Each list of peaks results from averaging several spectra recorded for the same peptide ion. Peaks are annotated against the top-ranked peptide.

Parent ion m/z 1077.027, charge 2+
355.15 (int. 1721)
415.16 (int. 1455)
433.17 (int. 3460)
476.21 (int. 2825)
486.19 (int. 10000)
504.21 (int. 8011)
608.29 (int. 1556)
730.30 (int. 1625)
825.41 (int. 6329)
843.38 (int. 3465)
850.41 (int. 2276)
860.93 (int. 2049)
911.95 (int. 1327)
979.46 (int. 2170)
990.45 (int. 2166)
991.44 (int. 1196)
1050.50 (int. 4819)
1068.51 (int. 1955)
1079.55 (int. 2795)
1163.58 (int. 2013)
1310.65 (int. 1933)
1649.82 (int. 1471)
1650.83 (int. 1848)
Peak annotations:
  486.19 b5-H2O
  504.21 b5
  825.41 y14^2
  1050.50 y9
  843.38 b8
  433.17 b4
  476.21 a5
  850.41 y7
  979.46 y8
  990.45 b9
  860.93 y15^2
  1163.58 y10
  1068.51 precursor-NH3^2
  1310.65 y11
  1650.83 y14+i
  730.30 b7
  608.29 y5
  1649.82 y14
  415.16 b4-H2O
  991.44 b9+i
First choice: AEMTAPELFIAEEINAEFK
Posterior probability: 0.99
Competing matches: none in contention
Molecular formula: C97H149N21O32S
Intensity explained: 91%

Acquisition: The sample comes from Zea mays. Fragmented using CID.